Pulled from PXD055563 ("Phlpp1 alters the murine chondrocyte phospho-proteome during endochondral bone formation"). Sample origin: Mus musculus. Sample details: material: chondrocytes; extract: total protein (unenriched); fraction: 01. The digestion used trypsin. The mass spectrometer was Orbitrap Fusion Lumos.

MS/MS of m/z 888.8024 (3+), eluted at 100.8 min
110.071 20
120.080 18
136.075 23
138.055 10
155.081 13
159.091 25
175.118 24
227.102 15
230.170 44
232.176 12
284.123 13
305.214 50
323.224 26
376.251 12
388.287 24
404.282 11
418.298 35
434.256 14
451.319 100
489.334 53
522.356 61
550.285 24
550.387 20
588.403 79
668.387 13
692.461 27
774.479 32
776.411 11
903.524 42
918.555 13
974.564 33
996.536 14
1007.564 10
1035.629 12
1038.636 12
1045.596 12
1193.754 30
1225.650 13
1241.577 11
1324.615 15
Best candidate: (tmtpro)-LAVWEAAQNGTDEGPEGLAK(tmtpro), strong
Mods: a TMTpro tag on the N-terminus and a TMTpro tag on K20
Theoretical neutral mass: 2663.4052 Da
Intensity explained: 59%
Source protein: Ubiquitin-associated protein 2 (Ubap2, Q91VX2)
Residues: 212-231
Neutral mass: 2663.385 Da
Residues whose order the peaks leave open: Q8-G14, P15-E16, G17-L18
Assignments:
- 451.319: y1
- 522.356: y2
- 692.461: y4
- 918.555: y6
- 418.298: b1
- 489.334: b2
- 588.403: b3
- 774.479: b4
- 903.524: b5
- 974.564: b6
- 1045.596: b7
- 155.081: internal GP
- 227.102: internal PE
- 284.123: internal EGP
- 159.091: immonium W
- 305.214: intact tag